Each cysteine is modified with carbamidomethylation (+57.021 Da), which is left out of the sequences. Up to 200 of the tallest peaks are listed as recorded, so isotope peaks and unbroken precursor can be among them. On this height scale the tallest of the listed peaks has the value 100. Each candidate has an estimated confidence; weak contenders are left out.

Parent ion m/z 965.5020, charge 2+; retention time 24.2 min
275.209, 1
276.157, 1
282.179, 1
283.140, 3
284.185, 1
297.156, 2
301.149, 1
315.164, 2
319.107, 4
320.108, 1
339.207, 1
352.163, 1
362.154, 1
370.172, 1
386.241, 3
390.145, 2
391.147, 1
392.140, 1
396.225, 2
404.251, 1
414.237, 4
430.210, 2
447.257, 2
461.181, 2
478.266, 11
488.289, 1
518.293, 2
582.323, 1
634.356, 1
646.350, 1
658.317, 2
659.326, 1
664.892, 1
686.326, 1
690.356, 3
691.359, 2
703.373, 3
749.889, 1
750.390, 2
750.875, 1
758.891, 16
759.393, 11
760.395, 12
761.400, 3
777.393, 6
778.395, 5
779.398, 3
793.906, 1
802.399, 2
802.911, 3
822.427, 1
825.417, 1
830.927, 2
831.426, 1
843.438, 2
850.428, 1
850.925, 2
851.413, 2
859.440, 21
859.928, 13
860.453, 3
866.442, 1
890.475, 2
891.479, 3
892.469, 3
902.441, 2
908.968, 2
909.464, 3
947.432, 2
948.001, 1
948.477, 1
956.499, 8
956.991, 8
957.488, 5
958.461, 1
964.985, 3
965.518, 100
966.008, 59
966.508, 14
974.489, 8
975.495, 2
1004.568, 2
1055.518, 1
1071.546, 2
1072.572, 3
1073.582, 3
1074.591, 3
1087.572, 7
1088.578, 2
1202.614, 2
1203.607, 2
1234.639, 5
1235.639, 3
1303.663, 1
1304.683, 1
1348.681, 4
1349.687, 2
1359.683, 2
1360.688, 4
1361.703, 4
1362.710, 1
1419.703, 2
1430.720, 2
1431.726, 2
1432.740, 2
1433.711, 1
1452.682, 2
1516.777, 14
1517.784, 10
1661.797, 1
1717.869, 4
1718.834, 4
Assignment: LVGGSPANFLDVGGGANKEK
ID confidence: confident, 99%
Formula: C84H136N24O28; Precursor mass error: -3.2 ppm; From protein: Succinate--CoA ligase [ADP-forming] subunit beta (sucC, Q1D6I9); Protein positions: 278-297; Measured neutral mass: 1928.989 Da
What each peak is:
m/z 276.157: y2
m/z 283.140: int. PAN
m/z 301.149: int. VGGS
m/z 370.172: int. SPAN
m/z 386.241: y3-18
m/z 396.225: b5-18
m/z 404.251: y3
m/z 414.237: b5
m/z 430.210: int. PANF
m/z 518.293: y4
m/z 582.323: b7
m/z 646.350: y6
m/z 658.317: int. PANFLD
m/z 659.326: int. PANFLD M+1
m/z 703.373: y7
m/z 749.889: y15-18^2+
m/z 750.390: y15-17^2+
m/z 758.891: y15^2+
m/z 759.393: y15^2+ M+1
m/z 760.395: y8
m/z 761.400: y8 M+1
m/z 793.906: y16-17^2+
m/z 802.399: y16^2+
m/z 825.417: b9-18
m/z 830.927: y17^2+
m/z 831.426: y17^2+ M+1
m/z 843.438: b9
m/z 850.428: y18-18^2+
m/z 850.925: y18-17^2+
m/z 859.440: y18^2+
m/z 892.469: b19^2+
m/z 908.968: y19^2+
m/z 909.464: y19^2+ M+1
m/z 956.499: prec-18^2+
m/z 974.489: y10
m/z 975.495: y10 M+1
m/z 1071.546: b11
m/z 1087.572: y11
m/z 1088.578: y11 M+1
m/z 1234.639: y12
m/z 1235.639: y12 M+1
m/z 1348.681: y13
m/z 1349.687: y13 M+1
m/z 1419.703: y14
m/z 1516.777: y15
m/z 1517.784: y15 M+1
m/z 1717.869: y18

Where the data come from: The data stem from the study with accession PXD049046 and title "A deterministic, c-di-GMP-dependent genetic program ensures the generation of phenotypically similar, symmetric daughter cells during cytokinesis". The sample under study is from Myxococcus xanthus. Enzymatic digestion was performed using trypsin. Run on Orbitrap Exploris 480, fragmented with HCD.